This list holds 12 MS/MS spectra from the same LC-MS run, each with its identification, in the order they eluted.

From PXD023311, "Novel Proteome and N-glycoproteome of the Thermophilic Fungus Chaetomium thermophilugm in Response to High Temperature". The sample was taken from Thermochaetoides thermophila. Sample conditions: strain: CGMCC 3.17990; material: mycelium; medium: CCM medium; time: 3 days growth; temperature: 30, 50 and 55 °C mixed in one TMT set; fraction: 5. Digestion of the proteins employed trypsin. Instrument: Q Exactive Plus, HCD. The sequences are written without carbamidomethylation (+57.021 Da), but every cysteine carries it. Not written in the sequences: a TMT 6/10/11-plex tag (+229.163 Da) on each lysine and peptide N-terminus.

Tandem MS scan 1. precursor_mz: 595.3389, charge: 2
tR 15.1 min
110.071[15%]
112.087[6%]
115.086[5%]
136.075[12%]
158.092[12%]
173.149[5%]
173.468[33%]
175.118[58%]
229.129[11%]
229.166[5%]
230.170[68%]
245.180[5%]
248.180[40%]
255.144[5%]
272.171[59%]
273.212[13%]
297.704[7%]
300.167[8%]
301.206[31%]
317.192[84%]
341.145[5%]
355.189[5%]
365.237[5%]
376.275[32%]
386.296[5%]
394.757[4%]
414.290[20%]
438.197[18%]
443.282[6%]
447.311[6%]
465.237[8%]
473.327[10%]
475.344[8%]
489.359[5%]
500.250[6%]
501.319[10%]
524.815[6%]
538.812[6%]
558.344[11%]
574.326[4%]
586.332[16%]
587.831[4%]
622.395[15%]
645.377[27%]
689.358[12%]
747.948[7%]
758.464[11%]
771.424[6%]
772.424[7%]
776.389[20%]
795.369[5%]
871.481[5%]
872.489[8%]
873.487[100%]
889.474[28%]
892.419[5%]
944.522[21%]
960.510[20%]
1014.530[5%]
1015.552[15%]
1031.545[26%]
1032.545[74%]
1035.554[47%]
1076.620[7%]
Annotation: y1+ +R at 175.12; y3+ +AA at 317.19; y7+ at 689.36; y8+ +S at 776.39; y9+ +L at 889.47; b1+ +A at 301.21; b2+ +L at 414.29; b3+ +S at 501.32; b4+ +G at 558.34; b5+ +S at 645.38; b6+ +L at 758.46; b7+ +D at 873.49; b8+ +A at 944.52; b9+ +A at 1015.55; y1-NH3+ at 158.09; y2-NH3+ at 229.13; y3-NH3+ at 300.17; a1+ at 273.21; a2+ at 386.30; a3+ at 473.33; parent-H2O++ at 586.33; imm R-NH3 at 112.09; whole tag at 230.17
Leading candidate: ALSGSLDAAR
Probability correct: 0.99
Alternative assignments: -
Elemental formula: C47[13C]4H89N14[15N]O17
Precursor mass error: -2.8 ppm
Intensity explained: 52%

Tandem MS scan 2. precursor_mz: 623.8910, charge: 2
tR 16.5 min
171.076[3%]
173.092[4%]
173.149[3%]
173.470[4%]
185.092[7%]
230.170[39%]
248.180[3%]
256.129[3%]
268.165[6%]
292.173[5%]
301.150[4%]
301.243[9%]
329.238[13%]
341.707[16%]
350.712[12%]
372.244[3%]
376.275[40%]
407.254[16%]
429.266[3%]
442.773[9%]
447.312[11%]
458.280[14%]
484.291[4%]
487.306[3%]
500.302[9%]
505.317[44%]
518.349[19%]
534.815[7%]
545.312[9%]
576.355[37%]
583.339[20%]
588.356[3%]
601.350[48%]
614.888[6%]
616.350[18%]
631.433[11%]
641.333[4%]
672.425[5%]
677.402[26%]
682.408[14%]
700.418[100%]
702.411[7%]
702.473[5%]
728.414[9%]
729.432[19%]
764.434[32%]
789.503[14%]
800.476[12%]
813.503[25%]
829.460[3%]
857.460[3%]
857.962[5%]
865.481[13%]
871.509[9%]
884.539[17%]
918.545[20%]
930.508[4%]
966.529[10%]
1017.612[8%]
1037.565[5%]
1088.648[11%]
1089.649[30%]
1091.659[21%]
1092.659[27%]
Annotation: y1+ +K at 376.28; y2+ +A at 447.31; y3+ +A at 518.35; y4+ +I at 631.43; y5+ +A at 702.47; y6+ +S at 789.50; y7+ +E at 918.55; b1+ +V at 329.24; b2+ +E at 458.28; b3+ +S at 545.31; b4+ +A at 616.35; b5+ +I at 729.43; b6+ +A at 800.48; b7+ +A at 871.51; a1+ at 301.24; a4+ at 588.36; parent-H2O++ at 614.89; whole tag at 230.17
Leading candidate: VESAIAAK
Probability correct: 0.99
Alternative assignments: -
Elemental formula: C50[13C]8H101N11[15N]2O16
Precursor mass error: -1.9 ppm
Intensity explained: 29%

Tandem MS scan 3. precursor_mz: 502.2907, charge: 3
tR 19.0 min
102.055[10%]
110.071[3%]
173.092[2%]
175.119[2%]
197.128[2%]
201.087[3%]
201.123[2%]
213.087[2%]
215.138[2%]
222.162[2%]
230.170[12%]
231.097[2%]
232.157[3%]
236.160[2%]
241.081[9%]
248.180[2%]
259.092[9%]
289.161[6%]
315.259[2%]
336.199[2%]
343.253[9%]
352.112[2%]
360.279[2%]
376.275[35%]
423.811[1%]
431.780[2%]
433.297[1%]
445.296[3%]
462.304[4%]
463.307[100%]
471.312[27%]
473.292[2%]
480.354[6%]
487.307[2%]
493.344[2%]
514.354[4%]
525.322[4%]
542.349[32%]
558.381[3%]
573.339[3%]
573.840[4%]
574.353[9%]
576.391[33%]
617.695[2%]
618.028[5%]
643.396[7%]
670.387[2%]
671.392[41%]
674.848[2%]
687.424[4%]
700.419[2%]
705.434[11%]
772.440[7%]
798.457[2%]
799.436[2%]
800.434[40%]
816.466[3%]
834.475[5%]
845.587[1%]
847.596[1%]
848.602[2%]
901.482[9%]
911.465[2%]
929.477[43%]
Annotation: y1+ +K at 376.28; y2+ +S at 463.31; y2++ at 232.16; y3+ +L at 576.39; y4+ +E at 705.43; y5+ +E at 834.48; b1+ +L at 343.25; b2+ +Q at 471.31; b3+ +A at 542.35; b4+ +E at 671.39; b5+ +E at 800.43; b6+ +E at 929.48; y2-H2O+ at 445.30; y3-H2O+ at 558.38; y4-H2O+ at 687.42; y5-H2O+ at 816.47; b3-NH3+ at 525.32; b6-H2O+ at 911.47; a1+ at 315.26; a3+ at 514.35; a4+ at 643.40; a5+ at 772.44; a6+ at 901.48; AE-CO internal at 173.09; AE internal at 201.09; LS internal at 201.12; EE-CO internal at 231.10; EE-H2O internal at 241.08; EE internal at 259.09; imm E at 102.06; whole tag at 230.17
Leading candidate: LQAEEELSK
Probability correct: 0.99
Alternative assignments: -
Elemental formula: C60[13C]8H115N13[15N]2O22
Precursor mass error: -3.2 ppm
Intensity explained: 85%

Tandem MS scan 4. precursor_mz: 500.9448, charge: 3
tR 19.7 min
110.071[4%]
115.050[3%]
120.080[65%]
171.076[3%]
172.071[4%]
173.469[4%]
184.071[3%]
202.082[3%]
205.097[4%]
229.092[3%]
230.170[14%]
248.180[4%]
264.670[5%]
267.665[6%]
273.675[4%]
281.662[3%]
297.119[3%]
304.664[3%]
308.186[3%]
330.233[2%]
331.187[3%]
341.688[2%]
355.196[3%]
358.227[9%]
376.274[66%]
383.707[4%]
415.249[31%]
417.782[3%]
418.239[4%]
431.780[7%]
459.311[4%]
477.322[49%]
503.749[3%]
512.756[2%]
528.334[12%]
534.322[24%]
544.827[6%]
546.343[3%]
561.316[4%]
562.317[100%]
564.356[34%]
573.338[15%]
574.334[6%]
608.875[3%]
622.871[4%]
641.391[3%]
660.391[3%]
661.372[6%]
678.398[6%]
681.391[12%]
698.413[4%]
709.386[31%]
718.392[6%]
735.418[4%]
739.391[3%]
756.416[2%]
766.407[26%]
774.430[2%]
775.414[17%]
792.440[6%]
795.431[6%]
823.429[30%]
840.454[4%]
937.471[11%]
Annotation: y1+ +K at 376.27; y2+ +T at 477.32; y3+ +S at 564.36; y4+ +N at 678.40; y5+ +G at 735.42; y6+ +G at 792.44; b1+ +Q at 358.23; b2+ +G at 415.25; b3+ +F at 562.32; b4+ +F at 709.39; b5+ +G at 766.41; b6+ +G at 823.43; b7+ +N at 937.47; y2-H2O+ at 459.31; y3-H2O+ at 546.34; y3-H2O++ at 273.68; y4-H2O+ at 660.39; y4-NH3+ at 661.37; y4-NH3++ at 331.19; y5-NH3+ at 718.39; y6-H2O+ at 774.43; y6-NH3+ at 775.41; a1+ at 330.23; a3+ at 534.32; a4+ at 681.39; a6+ at 795.43; GG internal at 115.05; GN internal at 172.07; NS-H2O internal at 184.07; NS internal at 202.08; GF internal at 205.10; GGN internal at 229.09; imm F at 120.08; whole tag at 230.17
Leading candidate: QGFFGGNSTK
Probability correct: 0.99
Alternative assignments: -
Elemental formula: C62[13C]8H107N15[15N]2O19
Precursor mass error: -0.8 ppm
Intensity explained: 82%

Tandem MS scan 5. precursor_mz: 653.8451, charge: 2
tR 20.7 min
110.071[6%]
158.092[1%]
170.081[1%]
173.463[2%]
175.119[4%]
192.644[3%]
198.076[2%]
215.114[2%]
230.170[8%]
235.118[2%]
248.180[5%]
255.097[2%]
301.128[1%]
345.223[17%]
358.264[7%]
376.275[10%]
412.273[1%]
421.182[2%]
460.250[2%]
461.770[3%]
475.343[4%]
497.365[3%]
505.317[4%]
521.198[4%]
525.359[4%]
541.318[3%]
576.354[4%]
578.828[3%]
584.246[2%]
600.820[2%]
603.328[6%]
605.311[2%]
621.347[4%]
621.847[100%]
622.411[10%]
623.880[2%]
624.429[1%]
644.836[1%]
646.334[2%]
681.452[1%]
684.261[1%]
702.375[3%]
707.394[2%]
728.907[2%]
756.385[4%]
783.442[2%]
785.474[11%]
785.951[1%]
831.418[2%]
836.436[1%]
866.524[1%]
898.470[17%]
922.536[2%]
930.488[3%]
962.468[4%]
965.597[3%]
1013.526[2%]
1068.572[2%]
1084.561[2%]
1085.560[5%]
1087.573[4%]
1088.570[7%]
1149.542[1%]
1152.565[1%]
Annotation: y1+ +R at 175.12; y3+ +LG at 345.22; y4+ +D at 460.25; y6+ +LE at 702.38; y7+ +E at 831.42; y8+ +V at 930.49; b3+ +M[Oxidation]VE at 605.31; b6+ +LED at 962.47; y1-NH3+ at 158.09; y2-NH3+ at 215.11; b2-CH4SO+ at 412.27; b3-CH4SO+ at 541.32; b5-CH4SO+ at 783.44; b6-CH4SO+ at 898.47; b8-CH4SO+ at 1068.57; parent-CH4SO++ at 621.85; parent-H2O++ at 644.84; whole tag at 230.17
Leading candidate: M[Oxidation]VELEDLGR
Probability correct: 0.90
Alternative assignments: -
Elemental formula: C52[13C]4H96N13[15N]O19S
Precursor mass error: -3.4 ppm
Intensity explained: 53%

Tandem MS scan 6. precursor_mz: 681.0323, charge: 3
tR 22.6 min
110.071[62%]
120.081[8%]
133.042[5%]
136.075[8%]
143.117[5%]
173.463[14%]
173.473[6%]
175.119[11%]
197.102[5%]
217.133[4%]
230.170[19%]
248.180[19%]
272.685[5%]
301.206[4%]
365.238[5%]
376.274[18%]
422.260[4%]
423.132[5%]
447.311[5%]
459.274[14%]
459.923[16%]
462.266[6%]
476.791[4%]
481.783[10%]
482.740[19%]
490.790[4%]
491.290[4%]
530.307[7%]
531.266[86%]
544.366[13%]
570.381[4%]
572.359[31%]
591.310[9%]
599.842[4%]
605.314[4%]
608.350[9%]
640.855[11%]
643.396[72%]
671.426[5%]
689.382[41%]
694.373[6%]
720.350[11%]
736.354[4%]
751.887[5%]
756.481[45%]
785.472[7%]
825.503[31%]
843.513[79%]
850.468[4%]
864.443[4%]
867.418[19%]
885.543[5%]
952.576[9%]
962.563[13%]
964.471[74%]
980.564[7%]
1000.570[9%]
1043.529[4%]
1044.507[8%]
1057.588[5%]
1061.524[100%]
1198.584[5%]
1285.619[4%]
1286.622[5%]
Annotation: y1+ +R at 175.12; y4+ +SLS at 462.27; y5+ +E at 591.31; y6+ +E at 720.35; y7+ +F at 867.42; y8+ +P at 964.47; y8++ at 482.74; y9+ +P at 1061.52; y9++ at 531.27; y10+ +H at 1198.58; y11+ +S at 1285.62; b1+ +A at 301.21; b3+ +SA at 459.27; b4+ +L at 572.36; b5+ +A at 643.40; b6+ +I at 756.48; b7+ +S at 843.51; b8+ +H at 980.56; b8++ at 490.79; y9-NH3+ at 1044.51; b7-H2O+ at 825.50; b8-H2O+ at 962.56; b8-H2O++ at 481.78; b9-H2O++ at 530.31; a4+ at 544.37; a8+ at 952.58; imm H at 110.07; imm F at 120.08; whole tag at 230.17; b8++ isotope at 491.29; y11+ isotope at 1286.62
Leading candidate: ASALAISHPPFEESLSR
Probability correct: 0.99
Alternative assignments: -
Elemental formula: C88[13C]4H146N23[15N]O28
Precursor mass error: -4.5 ppm
Intensity explained: 75%

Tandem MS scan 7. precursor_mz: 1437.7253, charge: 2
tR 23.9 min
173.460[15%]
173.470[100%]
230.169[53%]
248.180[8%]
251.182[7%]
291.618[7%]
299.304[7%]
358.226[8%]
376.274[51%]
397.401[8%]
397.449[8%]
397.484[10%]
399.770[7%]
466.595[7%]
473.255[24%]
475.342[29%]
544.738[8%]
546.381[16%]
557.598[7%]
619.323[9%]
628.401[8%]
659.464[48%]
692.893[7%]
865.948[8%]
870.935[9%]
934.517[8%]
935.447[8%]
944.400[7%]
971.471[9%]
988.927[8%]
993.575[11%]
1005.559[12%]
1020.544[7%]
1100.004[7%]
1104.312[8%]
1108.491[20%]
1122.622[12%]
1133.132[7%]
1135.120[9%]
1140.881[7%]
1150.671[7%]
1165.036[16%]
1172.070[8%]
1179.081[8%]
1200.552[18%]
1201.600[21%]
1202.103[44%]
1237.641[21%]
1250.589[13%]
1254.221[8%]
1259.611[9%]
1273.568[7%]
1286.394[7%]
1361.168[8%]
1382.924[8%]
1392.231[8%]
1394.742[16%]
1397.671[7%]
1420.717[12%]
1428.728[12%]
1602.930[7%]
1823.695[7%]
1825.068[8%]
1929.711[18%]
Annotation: y1+ +K at 376.27; y2+ +V at 475.34; y3+ +A at 546.38; y4+ +L at 659.46; y6+ +CD at 934.52; y7+ +A at 1005.56; y16++ at 1201.60; b1+ +Q at 358.23; b2+ +D at 473.26; b4+ +YK at 993.58; b5+ +E at 1122.62; b6+ +D at 1237.64; b7+ +C at 1397.67; b10++ +TLE at 870.94; b11++ +E at 935.45; b14++ +ACD at 1108.49; b15++ +L at 1165.04; b16++ +A at 1200.55; y17-NH3++ at 1250.59; parent-H2O++ at 1428.73; whole tag at 230.17; y16++ isotope at 1202.10
Leading candidate: QDYKEDCTLEEACDLAVK
Probability correct: 0.99
Alternative assignments: -
Elemental formula: C114[13C]12H203N26[15N]3O42S2
Precursor mass error: -1.2 ppm
Intensity explained: 50%

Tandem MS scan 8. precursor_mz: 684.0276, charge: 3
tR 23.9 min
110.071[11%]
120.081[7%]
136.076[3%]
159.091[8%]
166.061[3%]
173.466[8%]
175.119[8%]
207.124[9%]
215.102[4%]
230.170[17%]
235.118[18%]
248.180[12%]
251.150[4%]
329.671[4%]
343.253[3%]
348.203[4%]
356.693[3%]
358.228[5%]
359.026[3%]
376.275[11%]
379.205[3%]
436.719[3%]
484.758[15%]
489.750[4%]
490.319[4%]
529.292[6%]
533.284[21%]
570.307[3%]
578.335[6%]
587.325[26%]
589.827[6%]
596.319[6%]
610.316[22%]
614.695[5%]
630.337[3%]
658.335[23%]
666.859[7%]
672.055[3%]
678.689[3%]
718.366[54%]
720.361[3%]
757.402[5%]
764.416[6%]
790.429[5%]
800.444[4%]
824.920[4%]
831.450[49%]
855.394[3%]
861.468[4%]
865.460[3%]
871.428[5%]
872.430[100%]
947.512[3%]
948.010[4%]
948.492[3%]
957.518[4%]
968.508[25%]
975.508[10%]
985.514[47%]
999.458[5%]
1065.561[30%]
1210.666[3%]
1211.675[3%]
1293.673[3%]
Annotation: y1+ +R at 175.12; y6+ at 587.33; y7+ +M at 718.37; y8+ +L at 831.45; y9+ +H at 968.51; y9++ at 484.76; y10+ +P at 1065.56; y10++ at 533.28; y11++ +L at 589.83; y12+ +D at 1293.67; b1+ +Q at 358.23; b3+ +GN at 529.29; b4+ +E at 658.34; b5+ +V at 757.40; b6+ +D at 872.43; b7+ +L at 985.51; b9++ +PH at 610.32; b10++ +L at 666.86; b13++ +MGQ at 824.92; a4+ at 630.34; a7+ at 957.52; PH-CO internal at 207.12; VD internal at 215.10; PH internal at 235.12; HL internal at 251.15; LPH internal at 348.20; imm H at 110.07; whole tag at 230.17
Leading candidate: QGNEVDLPHLMGQVAGR
Probability correct: 0.99
Alternative assignments: -
Elemental formula: C84[13C]4H145N26[15N]O27S
Precursor mass error: -0.9 ppm
Intensity explained: 76%

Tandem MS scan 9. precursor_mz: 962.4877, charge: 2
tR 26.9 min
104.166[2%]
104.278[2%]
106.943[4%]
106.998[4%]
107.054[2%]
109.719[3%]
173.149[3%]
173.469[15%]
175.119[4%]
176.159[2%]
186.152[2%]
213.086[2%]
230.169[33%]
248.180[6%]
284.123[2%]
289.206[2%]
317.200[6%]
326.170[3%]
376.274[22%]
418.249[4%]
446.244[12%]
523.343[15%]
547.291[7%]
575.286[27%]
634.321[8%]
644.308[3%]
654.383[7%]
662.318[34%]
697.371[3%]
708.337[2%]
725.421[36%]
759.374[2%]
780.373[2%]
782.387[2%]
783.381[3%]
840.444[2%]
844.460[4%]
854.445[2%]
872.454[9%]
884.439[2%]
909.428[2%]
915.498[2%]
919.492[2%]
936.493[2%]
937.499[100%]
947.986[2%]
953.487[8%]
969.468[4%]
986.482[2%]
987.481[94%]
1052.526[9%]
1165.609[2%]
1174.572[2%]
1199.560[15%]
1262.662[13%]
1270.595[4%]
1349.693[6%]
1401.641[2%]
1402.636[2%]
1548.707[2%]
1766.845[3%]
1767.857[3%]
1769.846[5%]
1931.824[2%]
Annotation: y1+ +K at 376.27; y2+ +F at 523.34; y3+ +M at 654.38; y4+ +A at 725.42; y5+ +D at 840.44; y6+ +P at 937.50; y7+ +D at 1052.53; y8+ +I at 1165.61; y9+ +P at 1262.66; y10+ +S at 1349.69; b1+ +S at 317.20; b2+ +E at 446.24; b3+ +E at 575.29; b4+ +S at 662.32; b5+ +P at 759.37; b6+ +I at 872.45; b7+ +D at 987.48; b9+ +PD at 1199.56; b10+ +A at 1270.60; b11+ +M at 1401.64; b12+ +F at 1548.71; y6-H2O+ at 919.49; b4-H2O+ at 644.31; b6-H2O+ at 854.45; b7-H2O+ at 969.47; a1+ at 289.21; a2+ at 418.25; a3+ at 547.29; a4+ at 634.32; a6+ at 844.46; parent-H2O++ at 953.49; DP internal at 213.09; PDA internal at 284.12; PID internal at 326.17; whole tag at 230.17; b11+ isotope at 1402.64
Leading candidate: SEESPIDPDAMFK
Probability correct: 0.99
Alternative assignments: -
Elemental formula: C79[13C]8H136N16[15N]2O28S
Precursor mass error: -4.8 ppm
Intensity explained: 85%

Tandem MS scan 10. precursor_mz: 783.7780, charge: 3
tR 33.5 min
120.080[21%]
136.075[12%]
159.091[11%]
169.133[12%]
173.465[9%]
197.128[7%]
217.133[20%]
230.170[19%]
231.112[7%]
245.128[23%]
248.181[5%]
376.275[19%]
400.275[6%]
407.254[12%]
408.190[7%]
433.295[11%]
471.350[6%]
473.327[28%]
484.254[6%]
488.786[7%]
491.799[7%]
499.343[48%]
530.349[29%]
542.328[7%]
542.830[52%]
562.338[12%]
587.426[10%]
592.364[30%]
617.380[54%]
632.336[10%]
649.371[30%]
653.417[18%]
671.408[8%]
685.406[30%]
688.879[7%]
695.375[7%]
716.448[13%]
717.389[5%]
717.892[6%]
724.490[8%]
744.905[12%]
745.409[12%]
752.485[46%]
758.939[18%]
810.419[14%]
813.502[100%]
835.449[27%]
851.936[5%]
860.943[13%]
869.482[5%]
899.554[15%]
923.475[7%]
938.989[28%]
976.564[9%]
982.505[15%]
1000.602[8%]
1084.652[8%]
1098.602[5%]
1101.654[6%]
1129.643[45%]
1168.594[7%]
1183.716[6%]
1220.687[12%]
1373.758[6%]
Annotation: y1+ +K at 376.28; y2+ +P at 473.33; y3+ +G at 530.35; y4+ +S at 617.38; y5+ +V at 716.45; y6+ +P at 813.50; y6++ at 407.25; y7+ +Y at 976.56; y7++ at 488.79; y9+ +PF at 1220.69; b2+ +LG at 400.28; b3+ +V at 499.34; b5+ +PG at 653.42; b6+ +V at 752.49; b7+ +F at 899.55; b8+ +T at 1000.60; b9+ +E at 1129.64; b11+ +PF at 1373.76; a3+ at 471.35; a6+ at 724.49; a9+ at 1101.65; VP-CO internal at 169.13; VP internal at 197.13; PF-CO internal at 217.13; PF internal at 245.13; PFY internal at 408.19; imm F at 120.08; imm Y at 136.08; whole tag at 230.17
Leading candidate: LGVPGVFTEPFYPVSGPK
Probability correct: 0.99
Alternative assignments: -
Elemental formula: C108[13C]8H175N21[15N]2O28
Precursor mass error: -2.7 ppm
Intensity explained: 58%

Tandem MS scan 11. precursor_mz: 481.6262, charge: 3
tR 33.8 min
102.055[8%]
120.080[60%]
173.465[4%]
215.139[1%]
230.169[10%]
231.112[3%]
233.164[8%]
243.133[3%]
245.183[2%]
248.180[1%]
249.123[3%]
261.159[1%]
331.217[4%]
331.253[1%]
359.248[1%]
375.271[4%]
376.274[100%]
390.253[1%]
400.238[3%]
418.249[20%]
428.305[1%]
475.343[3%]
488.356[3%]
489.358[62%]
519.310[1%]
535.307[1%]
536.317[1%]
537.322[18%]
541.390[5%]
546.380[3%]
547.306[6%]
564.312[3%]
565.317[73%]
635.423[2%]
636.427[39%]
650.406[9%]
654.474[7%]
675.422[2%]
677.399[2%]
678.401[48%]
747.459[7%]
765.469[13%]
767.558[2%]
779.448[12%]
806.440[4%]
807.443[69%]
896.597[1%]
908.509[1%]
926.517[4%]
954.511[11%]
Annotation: y1+ +K at 376.27; y2+ +L at 489.36; y2++ at 245.18; y3+ +F at 636.43; y4+ +E at 765.47; b1+ +T at 331.22; b2+ +S at 418.25; b3+ +F at 565.32; b4+ +L at 678.40; b5+ +E at 807.44; b6+ +F at 954.51; y1-NH3+ at 359.25; y4-H2O+ at 747.46; b2-H2O+ at 400.24; b3-H2O+ at 547.31; a2+ at 390.25; a3+ at 537.32; a4+ at 650.41; a5+ at 779.45; a6+ at 926.52; LE-CO internal at 215.14; FL-CO internal at 233.16; LE internal at 243.13; FL internal at 261.16; imm E at 102.06; imm F at 120.08; whole tag at 230.17
Leading candidate: TSFLEFLK
Probability correct: 0.99
Alternative assignments: -
Elemental formula: C64[13C]8H113N11[15N]2O17
Precursor mass error: -1.3 ppm
Intensity explained: 91%

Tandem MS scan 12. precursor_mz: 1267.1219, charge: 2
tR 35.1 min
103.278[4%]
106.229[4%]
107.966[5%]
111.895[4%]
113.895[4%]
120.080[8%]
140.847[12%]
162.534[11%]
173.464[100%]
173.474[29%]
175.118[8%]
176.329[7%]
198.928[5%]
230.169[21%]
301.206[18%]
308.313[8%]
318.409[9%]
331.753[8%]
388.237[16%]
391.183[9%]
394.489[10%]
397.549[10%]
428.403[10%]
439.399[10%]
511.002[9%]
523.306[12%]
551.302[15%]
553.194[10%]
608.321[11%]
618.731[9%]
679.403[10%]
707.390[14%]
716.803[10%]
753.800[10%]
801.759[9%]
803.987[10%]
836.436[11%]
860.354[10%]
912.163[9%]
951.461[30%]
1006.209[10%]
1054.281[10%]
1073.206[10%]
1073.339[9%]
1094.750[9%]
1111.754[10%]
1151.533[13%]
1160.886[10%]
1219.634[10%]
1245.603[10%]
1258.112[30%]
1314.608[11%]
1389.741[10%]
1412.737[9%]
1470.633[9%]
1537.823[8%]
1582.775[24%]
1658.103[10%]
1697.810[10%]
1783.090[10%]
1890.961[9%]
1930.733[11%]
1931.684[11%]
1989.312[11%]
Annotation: y1+ +R at 175.12; y11+ at 1219.63; y14+ +AEY at 1582.78; y15+ +D at 1697.81; b1+ +A at 301.21; b2+ +S at 388.24; b3+ +Y at 551.30; b4+ +G at 608.32; b5+ +V at 707.39; b6+ +E at 836.44; b7+ +D at 951.46; b9+ +AE at 1151.53; b10+ +Y at 1314.61; a3+ at 523.31; parent-H2O++ at 1258.11; whole tag at 230.17
Leading candidate: ASYGVEDAEYAISQLAQTTMR
Probability correct: 0.99
Alternative assignments: -
Elemental formula: C106[13C]4H174N27[15N]O38S
Precursor mass error: -3.0 ppm
Intensity explained: 32%